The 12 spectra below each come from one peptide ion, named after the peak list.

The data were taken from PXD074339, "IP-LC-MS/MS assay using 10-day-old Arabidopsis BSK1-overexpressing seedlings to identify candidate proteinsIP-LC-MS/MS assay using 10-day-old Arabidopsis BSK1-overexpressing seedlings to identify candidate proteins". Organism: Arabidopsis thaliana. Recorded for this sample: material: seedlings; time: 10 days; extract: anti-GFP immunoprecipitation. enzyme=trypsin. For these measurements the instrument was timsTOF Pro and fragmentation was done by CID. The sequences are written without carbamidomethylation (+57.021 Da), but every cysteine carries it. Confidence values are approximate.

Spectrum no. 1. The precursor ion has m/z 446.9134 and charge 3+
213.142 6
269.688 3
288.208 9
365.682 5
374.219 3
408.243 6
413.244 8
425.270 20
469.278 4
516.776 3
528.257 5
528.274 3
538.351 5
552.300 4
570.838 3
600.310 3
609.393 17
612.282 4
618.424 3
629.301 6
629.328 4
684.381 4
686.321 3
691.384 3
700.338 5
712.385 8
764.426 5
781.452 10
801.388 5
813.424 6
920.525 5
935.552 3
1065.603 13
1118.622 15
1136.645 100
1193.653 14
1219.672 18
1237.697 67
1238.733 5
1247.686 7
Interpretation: TTAQRGDALHIR
Confidence: 99%
Molecular formula: C55H95N21O18
Fragment annotation: 213.142 (y3²⁺) | 288.208 (y2) | 365.682 (b7²⁺) | 408.243 (y3-NH3) | 425.270 (y3) | 469.278 (y8²⁺) | 538.351 (y4) | 609.393 (y5) | 764.426 (y7-NH3) | 781.452 (y7) | 801.388 (b8) | 920.525 (y8-NH3) | 1065.603 (y9) | 1118.622 (y10-H2O) | 1136.645 (y10) | 1219.672 (y11-H2O) | 1237.697 (y11)

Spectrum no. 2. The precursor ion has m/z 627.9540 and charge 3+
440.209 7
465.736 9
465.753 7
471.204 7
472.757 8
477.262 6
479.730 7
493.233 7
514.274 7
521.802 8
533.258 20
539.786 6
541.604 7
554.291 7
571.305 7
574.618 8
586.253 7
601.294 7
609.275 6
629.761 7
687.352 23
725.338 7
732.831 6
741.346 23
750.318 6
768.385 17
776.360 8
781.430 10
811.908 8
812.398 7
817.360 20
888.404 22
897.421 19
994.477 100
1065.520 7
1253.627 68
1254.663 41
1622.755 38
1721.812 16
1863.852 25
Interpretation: CVAAKGDDAPECDKFAK
Confidence: 90%
Molecular formula: C78H124N22O28S2
Fragment annotation: 440.209 (y7-H2O²⁺) | 493.233 (b10²⁺) | 533.258 (y9²⁺) | 574.618 (y16³⁺) | 750.318 (b14-H2O²⁺) | 768.385 (y6) | 776.360 (y14²⁺) | 817.360 (b8) | 888.404 (b9) | 897.421 (y7) | 994.477 (y8) | 1065.520 (y9) | 1622.755 (y15) | 1721.812 (y16)

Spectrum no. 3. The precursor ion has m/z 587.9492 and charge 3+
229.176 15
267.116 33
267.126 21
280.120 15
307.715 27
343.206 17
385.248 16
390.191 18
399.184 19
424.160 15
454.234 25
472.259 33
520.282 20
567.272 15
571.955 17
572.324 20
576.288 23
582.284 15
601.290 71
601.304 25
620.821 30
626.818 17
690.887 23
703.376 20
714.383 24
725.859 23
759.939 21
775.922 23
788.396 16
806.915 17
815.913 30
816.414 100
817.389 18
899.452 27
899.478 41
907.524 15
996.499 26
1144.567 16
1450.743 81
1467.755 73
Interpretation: MYEVKDPNAIFCFK
Confidence: 90%
Molecular formula: C81H120N18O22S2
Fragment annotation: 424.160 (b3) | 520.282 (internal YEVK) | 582.284 (precursor-NH3³⁺) | 601.290 (y4) | 725.859 (y12-NH3²⁺) | 806.915 (y13-H2O²⁺) | 815.913 (y13²⁺) | 899.452 (y7) | 1467.755 (y12)

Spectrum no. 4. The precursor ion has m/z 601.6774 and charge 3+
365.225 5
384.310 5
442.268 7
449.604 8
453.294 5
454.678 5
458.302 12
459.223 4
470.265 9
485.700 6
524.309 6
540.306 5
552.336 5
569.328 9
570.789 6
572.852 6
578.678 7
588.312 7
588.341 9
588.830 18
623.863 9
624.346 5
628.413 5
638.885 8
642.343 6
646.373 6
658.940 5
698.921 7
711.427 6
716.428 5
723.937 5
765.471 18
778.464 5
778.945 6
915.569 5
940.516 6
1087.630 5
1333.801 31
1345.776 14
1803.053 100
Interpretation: AGDLLHKFGVHVAPITK
Confidence: 90%
Molecular formula: C84H135N23O21
Fragment annotation: 442.268 (a5) | 458.302 (y4) | 470.265 (b5) | 628.413 (y6) | 723.937 (y13²⁺) | 765.471 (y7) | 778.464 (b15²⁺) | 1333.801 (y12) | 1345.776 (b13) | 1803.053 (precursor)

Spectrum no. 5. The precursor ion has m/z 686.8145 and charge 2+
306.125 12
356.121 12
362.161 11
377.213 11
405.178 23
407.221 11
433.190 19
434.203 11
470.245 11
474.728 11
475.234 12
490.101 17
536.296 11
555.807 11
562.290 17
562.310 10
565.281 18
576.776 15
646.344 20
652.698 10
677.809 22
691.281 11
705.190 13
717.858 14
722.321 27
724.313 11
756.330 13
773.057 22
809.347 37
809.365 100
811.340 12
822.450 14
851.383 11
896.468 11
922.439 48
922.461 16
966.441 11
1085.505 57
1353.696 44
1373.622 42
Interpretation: WTYLSCQVCR
Confidence: 99%
Molecular formula: C59H89N17O17S2
Fragment annotation: 405.178 (y6²⁺) | 433.190 (b3-H2O) | 562.290 (y4) | 677.809 (precursor-H2O²⁺) | 722.321 (y5) | 809.347 (y6) | 811.340 (b6) | 922.439 (y7) | 1085.505 (y8)

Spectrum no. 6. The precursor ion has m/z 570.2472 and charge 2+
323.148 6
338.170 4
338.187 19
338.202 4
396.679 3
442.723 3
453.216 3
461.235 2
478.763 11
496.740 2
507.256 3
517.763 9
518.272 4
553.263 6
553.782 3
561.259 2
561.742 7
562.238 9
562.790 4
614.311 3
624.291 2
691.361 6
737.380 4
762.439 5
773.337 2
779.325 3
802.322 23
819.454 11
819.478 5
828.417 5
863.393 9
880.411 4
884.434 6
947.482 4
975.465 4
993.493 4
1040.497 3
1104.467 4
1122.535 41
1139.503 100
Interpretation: HYDRDDYR
Confidence: 85%
Molecular formula: C48H66N16O17
Fragment annotation: 338.187 (y2) | 453.216 (y3) | 561.742 (precursor-NH3²⁺) | 562.238 (precursor-NH3²⁺+i) | 802.322 (b6)

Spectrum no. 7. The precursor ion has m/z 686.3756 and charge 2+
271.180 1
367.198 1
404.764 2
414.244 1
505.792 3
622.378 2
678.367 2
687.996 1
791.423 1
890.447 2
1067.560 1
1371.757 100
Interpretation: FVDSDRVAPPIR
Confidence: 90%
Molecular formula: C61H98N18O18
Fragment annotation: 271.180 (y2-NH3) | 404.764 (y7²⁺) | 505.792 (y9²⁺) | 890.447 (b8)

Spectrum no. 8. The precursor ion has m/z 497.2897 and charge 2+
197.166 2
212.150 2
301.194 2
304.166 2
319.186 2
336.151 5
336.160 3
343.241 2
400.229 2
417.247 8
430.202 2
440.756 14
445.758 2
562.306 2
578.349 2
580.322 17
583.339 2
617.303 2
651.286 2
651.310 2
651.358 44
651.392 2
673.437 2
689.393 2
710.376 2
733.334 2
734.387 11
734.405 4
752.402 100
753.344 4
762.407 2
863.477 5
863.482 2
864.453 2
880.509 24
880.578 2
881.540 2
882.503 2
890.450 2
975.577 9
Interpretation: LKTAYLER
Confidence: 99%
Molecular formula: C45H76N12O13
Fragment annotation: 304.166 (y2) | 336.160 (internal TAY) | 343.241 (b3) | 400.229 (y3-NH3) | 417.247 (y3) | 440.756 (y7²⁺) | 562.306 (y4-H2O) | 580.322 (y4) | 651.358 (y5) | 734.387 (y6-H2O) | 752.402 (y6) | 863.477 (y7-NH3) | 880.509 (y7)

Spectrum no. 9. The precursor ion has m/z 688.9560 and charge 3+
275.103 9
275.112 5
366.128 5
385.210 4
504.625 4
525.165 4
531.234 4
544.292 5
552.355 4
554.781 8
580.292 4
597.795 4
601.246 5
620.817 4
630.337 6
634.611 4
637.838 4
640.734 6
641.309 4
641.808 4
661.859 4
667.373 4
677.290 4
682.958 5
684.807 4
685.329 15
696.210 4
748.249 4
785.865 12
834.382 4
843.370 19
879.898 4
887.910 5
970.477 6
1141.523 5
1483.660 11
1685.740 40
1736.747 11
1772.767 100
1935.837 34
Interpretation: (+42.01)-SYSDSDSSSHGGEYKNFR
Confidence: 90%
Molecular formula: C86H121N25O35
Fragment annotation: 275.103 (b2-H2O) | 597.795 (y10²⁺) | 641.309 (y11²⁺) | 641.808 (y11²⁺+i) | 682.958 (precursor-H2O³⁺) | 684.807 (y12²⁺) | 785.865 (y14²⁺) | 843.370 (y15²⁺) | 970.477 (y8) | 1483.660 (y13) | 1685.740 (y15) | 1772.767 (y16) | 1935.837 (y17)

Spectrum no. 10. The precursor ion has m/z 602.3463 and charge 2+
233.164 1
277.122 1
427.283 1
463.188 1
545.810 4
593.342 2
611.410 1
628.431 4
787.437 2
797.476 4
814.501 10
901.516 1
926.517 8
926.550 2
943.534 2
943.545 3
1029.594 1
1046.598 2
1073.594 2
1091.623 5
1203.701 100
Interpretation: IFEGEALLRR
Confidence: 90%
Molecular formula: C54H90N16O15
Fragment annotation: 233.164 (a2) | 427.283 (y3-NH3) | 545.810 (y9²⁺) | 593.342 (precursor-H2O²⁺) | 611.410 (y5-NH3) | 628.431 (y5) | 797.476 (y7-NH3) | 814.501 (y7) | 926.517 (y8-NH3) | 943.534 (y8) | 1073.594 (y9-NH3)

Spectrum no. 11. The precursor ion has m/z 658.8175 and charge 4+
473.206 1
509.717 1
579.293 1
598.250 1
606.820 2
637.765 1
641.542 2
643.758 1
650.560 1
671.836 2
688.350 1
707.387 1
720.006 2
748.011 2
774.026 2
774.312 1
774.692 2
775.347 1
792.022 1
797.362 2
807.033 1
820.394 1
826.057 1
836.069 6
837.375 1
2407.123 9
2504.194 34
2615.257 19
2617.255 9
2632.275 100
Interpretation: KPSYGRSEEEQEEGYRKPSYGR
Confidence: 90%
Molecular formula: C112H170N34O40
Fragment annotation: 579.293 (y5) | 606.820 (y10²⁺) | 707.387 (y6) | 774.026 (y19³⁺) | 775.347 (b13²⁺) | 2407.123 (y20) | 2504.194 (y21) | 2632.275 (precursor)

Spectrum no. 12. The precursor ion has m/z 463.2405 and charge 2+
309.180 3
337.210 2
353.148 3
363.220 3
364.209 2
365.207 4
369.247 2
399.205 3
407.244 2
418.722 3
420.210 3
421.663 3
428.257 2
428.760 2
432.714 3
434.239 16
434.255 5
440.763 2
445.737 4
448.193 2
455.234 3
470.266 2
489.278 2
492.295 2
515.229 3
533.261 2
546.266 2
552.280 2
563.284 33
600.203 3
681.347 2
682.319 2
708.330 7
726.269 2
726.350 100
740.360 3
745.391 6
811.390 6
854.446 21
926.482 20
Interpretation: AKYESTAR
Confidence: 95%
Molecular formula: C39H64N12O14
Fragment annotation: 418.722 (y7-H2O²⁺) | 434.239 (y4) | 563.284 (y5) | 708.330 (y6-H2O) | 726.350 (y6) | 854.446 (y7)